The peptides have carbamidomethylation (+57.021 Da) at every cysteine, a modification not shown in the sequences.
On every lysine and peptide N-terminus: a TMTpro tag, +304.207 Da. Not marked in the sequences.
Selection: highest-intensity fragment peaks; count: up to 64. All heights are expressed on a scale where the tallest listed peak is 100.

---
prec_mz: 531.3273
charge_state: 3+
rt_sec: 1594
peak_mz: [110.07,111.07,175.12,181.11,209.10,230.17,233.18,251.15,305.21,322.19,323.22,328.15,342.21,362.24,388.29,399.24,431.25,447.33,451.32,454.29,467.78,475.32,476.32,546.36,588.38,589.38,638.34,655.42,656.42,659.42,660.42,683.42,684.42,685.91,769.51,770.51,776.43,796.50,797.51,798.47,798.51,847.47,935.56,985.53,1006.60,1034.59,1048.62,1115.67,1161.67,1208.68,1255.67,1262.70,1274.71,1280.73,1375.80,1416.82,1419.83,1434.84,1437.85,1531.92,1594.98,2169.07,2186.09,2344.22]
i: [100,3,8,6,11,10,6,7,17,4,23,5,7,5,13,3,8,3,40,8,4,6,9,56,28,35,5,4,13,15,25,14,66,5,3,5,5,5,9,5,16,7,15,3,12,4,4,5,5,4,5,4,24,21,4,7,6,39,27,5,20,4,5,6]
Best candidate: GLAHLHAHK
Confidence: confident, 99%
Modified residues: only the fixed ones
Theoretical neutral mass: 1590.9604 Da
Intensity explained: 36%
Protein: Misshapen-like kinase 1 (Mink1, F1LP90)
Protein positions: 140-148
Protein's organism: Rattus norvegicus
Measured neutral mass: 1590.960 Da
Peak labels:
ion	m/z
y1 +K	451.32
y2 +H	588.38
y3 +A	659.42
b1 +G	362.24
b2 +L	475.32
b3 +A	546.36
b4 +H	683.42
b4++	342.21
b5 +L	796.50
a2	447.33
a4	655.42
int. LAH	322.19
imm H	110.07
cleaved tag	305.21

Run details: The analysed material came from Rattus norvegicus. Experimental condition: material: hippocampus; time: aged (70 weeks old at start); tmt mix: ethanol gavage and water gavage rats; fraction: 14. The enzyme used for digestion was trypsin. For these measurements the instrument was Q Exactive HF.